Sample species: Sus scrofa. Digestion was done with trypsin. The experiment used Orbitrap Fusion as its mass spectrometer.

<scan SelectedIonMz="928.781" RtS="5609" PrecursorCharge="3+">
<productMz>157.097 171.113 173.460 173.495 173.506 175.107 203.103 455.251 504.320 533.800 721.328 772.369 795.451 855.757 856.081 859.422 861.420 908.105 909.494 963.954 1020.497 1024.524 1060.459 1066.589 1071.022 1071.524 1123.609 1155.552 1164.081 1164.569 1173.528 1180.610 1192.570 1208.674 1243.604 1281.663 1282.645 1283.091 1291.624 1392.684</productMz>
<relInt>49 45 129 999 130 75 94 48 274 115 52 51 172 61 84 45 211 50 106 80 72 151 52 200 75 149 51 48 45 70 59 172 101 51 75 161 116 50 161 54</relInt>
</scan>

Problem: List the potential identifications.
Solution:
* TTPTGWTLDQC[Carboxymethyl]IQTGVDNPGHPFIK	0.99

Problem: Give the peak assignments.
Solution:
504.320  y4
795.451  y7
909.494  y8
455.251  y8^2
1024.524  y9
1180.610  y11
1281.663  y12
963.954  y17^2
1020.497  y18^2
1071.022  y19^2
1192.570  y21^2
1291.624  y23^2
861.420  y23^3
203.103  b2
1392.684  y13-NH3
1155.552  y20-NH3^2
175.107  a2
157.097  int. GV
1071.524  y19^2 13C